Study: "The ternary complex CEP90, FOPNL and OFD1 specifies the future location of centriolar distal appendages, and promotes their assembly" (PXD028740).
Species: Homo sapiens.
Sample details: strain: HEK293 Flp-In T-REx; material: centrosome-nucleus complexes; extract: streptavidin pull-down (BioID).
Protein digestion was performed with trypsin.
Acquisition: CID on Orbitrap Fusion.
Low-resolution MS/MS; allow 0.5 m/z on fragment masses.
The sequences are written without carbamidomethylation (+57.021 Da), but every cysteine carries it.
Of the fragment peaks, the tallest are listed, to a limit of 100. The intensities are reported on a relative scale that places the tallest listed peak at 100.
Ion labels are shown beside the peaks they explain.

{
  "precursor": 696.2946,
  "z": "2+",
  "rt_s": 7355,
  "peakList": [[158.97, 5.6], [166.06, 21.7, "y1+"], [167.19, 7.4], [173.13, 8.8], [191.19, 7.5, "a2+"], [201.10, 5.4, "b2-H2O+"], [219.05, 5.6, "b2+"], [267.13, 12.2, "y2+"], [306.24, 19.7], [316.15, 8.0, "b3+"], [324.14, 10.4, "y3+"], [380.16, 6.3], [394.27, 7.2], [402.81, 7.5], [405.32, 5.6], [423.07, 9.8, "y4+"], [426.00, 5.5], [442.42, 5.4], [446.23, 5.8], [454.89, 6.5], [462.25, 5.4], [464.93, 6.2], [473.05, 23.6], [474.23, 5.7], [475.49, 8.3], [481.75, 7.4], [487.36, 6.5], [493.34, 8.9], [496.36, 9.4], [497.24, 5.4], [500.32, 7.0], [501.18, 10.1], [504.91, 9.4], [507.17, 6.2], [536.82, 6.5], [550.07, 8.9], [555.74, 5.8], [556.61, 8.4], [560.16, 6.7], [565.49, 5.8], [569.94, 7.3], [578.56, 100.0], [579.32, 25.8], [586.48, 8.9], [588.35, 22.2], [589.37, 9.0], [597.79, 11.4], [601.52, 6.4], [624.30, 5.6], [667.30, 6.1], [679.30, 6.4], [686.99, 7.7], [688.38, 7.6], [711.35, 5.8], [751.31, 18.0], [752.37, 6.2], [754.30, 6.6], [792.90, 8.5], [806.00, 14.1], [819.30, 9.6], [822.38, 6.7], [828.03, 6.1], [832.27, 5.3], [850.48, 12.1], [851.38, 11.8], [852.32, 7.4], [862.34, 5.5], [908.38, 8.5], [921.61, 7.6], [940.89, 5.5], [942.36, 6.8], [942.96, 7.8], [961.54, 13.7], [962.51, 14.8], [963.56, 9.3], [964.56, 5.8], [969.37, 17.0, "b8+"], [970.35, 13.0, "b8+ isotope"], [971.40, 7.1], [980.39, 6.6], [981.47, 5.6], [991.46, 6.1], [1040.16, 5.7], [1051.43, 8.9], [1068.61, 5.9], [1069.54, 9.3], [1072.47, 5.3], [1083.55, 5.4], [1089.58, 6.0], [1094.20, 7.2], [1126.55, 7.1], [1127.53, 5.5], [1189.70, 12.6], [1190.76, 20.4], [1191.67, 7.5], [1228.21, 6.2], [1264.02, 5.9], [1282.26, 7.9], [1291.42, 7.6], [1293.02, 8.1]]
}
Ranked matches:
1. FAPEMDDYVGTF | 90%
Monoisotopic mass: 1390.5751 Da
Backbone bonds with an ion: 6 of 11
Protein: Myb-binding protein 1A (MYBBP1A, Q9BQG0)
Position in protein: 348-359
Species: Homo sapiens
Neutral mass: 1390.575 Da
Order not shown by the fragments: F1-A2, E4-Y8